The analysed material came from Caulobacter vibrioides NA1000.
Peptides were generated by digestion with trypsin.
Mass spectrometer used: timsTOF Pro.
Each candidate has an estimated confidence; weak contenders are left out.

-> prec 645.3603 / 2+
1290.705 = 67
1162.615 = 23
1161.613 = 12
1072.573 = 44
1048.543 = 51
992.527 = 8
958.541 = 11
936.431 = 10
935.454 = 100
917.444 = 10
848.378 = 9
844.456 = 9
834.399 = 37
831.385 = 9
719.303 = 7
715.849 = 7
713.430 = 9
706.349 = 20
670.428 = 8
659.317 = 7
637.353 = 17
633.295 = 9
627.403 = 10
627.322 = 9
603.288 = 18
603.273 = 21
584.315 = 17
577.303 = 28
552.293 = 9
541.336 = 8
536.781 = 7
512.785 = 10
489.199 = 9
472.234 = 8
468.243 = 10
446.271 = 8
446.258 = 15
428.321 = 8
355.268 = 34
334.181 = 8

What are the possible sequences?
* KLITQEMLDAK, 0.99

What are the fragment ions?
446.258: y4
577.303: y5
706.349: y6
834.399: y7
935.454: y8
1048.543: y9
1161.613: y10
355.268: b3
713.430: b6
844.456: b7
1072.573: b9
536.781: b9^2+
917.444: y8-18
489.199: int(EMLD)

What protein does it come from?
4-hydroxy-2-oxoglutarate aldolase/2-dehydro-3-deoxyphosphogluconate aldolase (CCNA_01562, A0A0H3C6Y5), residues 191 to 201.

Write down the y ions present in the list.
y4, y5, y6, y7, y8, y9 and y10.

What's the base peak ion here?
m/z 935.454 is identified as y8, representing the last 8 residues (TQEMLDAK), charge 1+.